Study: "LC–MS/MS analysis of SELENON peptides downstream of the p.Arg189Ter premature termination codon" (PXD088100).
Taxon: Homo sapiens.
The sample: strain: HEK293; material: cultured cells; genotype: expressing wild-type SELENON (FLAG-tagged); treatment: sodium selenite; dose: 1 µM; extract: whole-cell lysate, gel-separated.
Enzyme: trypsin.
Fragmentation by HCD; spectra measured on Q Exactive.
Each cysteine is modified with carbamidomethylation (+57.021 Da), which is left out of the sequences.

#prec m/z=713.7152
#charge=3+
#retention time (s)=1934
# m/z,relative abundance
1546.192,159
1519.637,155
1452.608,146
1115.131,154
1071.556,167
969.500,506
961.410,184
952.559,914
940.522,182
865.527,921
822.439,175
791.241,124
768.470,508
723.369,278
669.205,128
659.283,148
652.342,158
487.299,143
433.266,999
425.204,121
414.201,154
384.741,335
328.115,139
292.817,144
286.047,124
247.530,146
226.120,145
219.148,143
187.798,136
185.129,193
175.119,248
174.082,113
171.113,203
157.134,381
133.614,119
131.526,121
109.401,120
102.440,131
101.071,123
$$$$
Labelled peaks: 101.07 immonium Q; 157.13 a2; 175.12 y1; 185.13 b2; 384.74 y7^2+; 425.20 b4-H2O; 433.27 y8^2+; 487.30 y4; 652.34 y18^3+; 659.28 b6; 768.47 y7; 865.53 y8; 952.56 y9; 961.41 b9; 969.50 y18-NH3^2+
Ranked matches:
* ALEESESSQLISPPLAQAIR, 0.90
Modifications: none
Chemical formula: C92H155N25O33
Matched intensity: 62%
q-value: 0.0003
Protein match: Lamina-associated polypeptide 2, isoform alpha (TMPO, P42166)
Location: 359-378
Neutral mass: 2138.124 Da
Stretches of unproven order: A1-L2, E3-E6, S7-Q9, P14-A16, Q17-I19